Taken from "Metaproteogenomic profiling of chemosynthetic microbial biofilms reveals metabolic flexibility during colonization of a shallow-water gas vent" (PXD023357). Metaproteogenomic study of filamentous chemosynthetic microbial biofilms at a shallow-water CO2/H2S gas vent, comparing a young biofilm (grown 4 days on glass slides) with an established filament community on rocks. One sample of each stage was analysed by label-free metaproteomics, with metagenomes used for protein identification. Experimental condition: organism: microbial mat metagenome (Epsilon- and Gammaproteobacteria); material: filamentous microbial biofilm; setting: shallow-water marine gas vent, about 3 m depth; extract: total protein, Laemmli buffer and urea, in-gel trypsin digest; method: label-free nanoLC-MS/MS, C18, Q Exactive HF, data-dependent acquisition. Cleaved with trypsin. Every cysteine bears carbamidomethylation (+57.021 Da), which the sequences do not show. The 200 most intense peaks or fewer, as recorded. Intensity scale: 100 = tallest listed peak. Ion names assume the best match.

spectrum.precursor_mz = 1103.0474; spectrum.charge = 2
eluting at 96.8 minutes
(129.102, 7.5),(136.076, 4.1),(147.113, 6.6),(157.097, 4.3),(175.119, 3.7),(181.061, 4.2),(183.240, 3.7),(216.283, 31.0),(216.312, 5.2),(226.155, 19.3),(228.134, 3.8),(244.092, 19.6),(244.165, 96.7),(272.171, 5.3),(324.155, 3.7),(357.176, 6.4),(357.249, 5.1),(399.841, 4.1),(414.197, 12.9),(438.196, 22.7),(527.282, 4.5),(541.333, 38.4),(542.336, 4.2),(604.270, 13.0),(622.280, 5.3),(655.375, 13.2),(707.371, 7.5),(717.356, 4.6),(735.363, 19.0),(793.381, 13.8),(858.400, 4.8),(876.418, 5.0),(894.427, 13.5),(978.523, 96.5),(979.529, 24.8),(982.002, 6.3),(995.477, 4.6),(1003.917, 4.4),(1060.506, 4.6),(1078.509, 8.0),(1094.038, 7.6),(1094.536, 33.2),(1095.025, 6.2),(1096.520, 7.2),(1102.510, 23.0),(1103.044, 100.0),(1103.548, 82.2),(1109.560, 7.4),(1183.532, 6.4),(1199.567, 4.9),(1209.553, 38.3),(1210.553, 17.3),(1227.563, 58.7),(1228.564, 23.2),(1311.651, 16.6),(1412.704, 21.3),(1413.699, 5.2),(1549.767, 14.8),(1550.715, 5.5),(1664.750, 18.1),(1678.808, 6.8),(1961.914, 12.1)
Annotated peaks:
- precursor^2+, 1103.044
- y(2), 244.165
- y(9), 978.523
- precursor^2+ M+1, 1103.548
- b(11), 1227.563
- y(5), 541.333
- b(11)-18, 1209.553
- precursor-17^2+, 1094.536
- y(9) M+1, 979.529
- b(11) M+1, 1228.564
- internal-PPEN, 438.196
- y(13), 1412.704
- b(2), 244.092
- y(2)-18, 226.155
- b(15), 1664.750
- b(11)-18 M+1, 1210.553
- y(12), 1311.651
- y(14), 1549.767
- b(7), 793.381
- b(8), 894.427
- y(6), 655.375
- b(4), 414.197
- b(18), 1961.914
- b(10)-18, 1078.509
- precursor-18^2+, 1094.038
- y(1)-18, 129.102
- y(10), 1109.560
- b(10), 1096.520
- y(15), 1678.808
- y(1), 147.113
- b(3), 357.176
- b(14), 1550.715
- internal-PPENPS, 622.280
- y(13) M+1, 1413.699
- y(3), 357.249
- b(8)-18, 876.418
- a(11), 1199.567
- b(9), 995.477
- b(5), 527.282
- y(5) M+1, 542.336
- internal-PPE, 324.155
Candidates:
- NELGIEHTTTMPPENPSLPK (99%)
Molecular formula: C95H153N25O33S | Error: +0.9 ppm | Bond coverage: 15 of 19 | Measured neutral mass: 2204.080 Da | Residues whose order the peaks leave open: N1-E2, P12-E14, P16-S17